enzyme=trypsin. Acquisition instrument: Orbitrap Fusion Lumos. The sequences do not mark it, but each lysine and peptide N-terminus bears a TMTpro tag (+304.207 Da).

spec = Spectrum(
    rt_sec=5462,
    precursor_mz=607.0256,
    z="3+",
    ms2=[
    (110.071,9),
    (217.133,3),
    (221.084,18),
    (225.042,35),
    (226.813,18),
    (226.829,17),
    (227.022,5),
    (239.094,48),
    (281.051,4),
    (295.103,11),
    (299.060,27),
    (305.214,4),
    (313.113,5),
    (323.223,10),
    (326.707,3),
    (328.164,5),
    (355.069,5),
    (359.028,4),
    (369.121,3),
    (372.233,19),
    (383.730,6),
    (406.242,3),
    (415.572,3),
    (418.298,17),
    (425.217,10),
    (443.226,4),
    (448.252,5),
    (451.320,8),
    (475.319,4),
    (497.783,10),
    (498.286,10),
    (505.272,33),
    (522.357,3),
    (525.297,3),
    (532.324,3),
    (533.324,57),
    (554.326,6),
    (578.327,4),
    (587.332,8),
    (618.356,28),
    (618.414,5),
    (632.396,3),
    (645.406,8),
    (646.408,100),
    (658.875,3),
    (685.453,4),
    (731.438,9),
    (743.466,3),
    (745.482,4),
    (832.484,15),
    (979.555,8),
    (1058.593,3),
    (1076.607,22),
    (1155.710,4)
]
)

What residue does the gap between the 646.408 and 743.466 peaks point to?
The residue matching the gap of 97.058 is proline (P), residue mass 97.053.

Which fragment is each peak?
448.25 y4, 505.27 y5, 618.36 y6, 731.44 y7, 832.48 y8, 979.56 y9, 1076.61 y10, 587.33 y11^2, 418.30 b1, 533.32 b2, 646.41 b3, 743.47 b4, 1058.59 y10-18, 578.33 y11-18^2, 618.41 a3, 443.23 internal PPFT, 305.21 tag ion

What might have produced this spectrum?
IDLPPFTLIGATTR, high